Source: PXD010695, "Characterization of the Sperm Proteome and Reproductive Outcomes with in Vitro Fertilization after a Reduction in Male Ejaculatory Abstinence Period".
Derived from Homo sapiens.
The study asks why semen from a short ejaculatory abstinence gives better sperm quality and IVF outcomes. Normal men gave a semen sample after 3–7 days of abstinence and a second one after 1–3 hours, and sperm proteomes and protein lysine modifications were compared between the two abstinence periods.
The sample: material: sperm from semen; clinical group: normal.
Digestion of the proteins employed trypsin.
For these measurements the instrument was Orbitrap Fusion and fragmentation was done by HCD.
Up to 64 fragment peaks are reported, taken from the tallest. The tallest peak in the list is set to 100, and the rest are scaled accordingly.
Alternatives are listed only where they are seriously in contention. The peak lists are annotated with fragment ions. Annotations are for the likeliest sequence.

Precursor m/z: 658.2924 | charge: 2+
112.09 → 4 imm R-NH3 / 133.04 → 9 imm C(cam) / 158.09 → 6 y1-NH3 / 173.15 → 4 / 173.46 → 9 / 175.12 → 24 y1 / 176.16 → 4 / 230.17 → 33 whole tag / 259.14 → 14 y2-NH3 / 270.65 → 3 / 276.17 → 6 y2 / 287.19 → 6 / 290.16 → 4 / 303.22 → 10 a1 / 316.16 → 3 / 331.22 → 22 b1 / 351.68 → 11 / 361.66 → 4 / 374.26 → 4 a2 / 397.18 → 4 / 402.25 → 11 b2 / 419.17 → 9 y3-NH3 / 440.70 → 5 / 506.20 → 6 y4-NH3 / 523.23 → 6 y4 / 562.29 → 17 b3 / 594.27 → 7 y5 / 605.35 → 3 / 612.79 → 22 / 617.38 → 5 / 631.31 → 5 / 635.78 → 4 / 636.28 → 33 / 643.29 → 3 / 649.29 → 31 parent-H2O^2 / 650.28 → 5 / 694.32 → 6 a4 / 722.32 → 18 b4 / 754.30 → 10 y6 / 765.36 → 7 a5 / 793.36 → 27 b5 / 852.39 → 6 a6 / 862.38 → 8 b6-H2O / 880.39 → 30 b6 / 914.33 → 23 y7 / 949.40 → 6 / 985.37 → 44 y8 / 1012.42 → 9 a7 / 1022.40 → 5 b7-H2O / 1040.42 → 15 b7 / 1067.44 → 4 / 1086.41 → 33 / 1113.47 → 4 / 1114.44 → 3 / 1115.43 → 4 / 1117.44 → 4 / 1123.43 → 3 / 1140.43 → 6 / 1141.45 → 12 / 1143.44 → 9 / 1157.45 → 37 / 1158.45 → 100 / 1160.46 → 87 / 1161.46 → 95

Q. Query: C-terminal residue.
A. R, arginine.

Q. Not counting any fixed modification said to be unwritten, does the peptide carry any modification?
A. Yes. On the peptide: a TMT 6/10/11-plex tag on the N-terminus, carbamidomethylation on C3, carbamidomethylation on C4 and carbamidomethylation on C7.

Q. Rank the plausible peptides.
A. [TMT6plex]-TAC[Carbamidomethyl]C[Carbamidomethyl]ASC[Carbamidomethyl]TR, probability 0.99